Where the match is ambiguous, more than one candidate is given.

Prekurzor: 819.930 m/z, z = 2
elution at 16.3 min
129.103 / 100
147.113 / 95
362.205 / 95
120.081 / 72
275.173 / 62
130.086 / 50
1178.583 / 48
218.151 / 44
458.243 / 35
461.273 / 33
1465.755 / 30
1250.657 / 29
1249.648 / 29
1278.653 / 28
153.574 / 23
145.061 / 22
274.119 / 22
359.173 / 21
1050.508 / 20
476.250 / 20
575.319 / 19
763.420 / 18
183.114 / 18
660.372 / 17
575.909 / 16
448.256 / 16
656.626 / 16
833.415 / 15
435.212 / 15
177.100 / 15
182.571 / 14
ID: GSFTTLRESAQVSGAK - 0.99
Mods: none
Elemental formula: C69H115N21O25
Calculated mass: 1637.8373 Da
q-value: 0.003
Measured neutral mass: 1637.845 Da
Ion assignments: 120.081 immonium F; 129.103 y1-H2O; 130.086 y1-NH3; 145.061 b2; 147.113 y1; 218.151 y2; 274.119 b3-H2O; 275.173 y3; 362.205 y4; 461.273 y5; 660.372 y7; 763.420 b7; 1178.583 b11

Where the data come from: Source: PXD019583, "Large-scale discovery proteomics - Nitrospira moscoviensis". Sample organism: Nitrospira moscoviensis. Digestion protease: trypsin. Acquisition instrument: Q Exactive.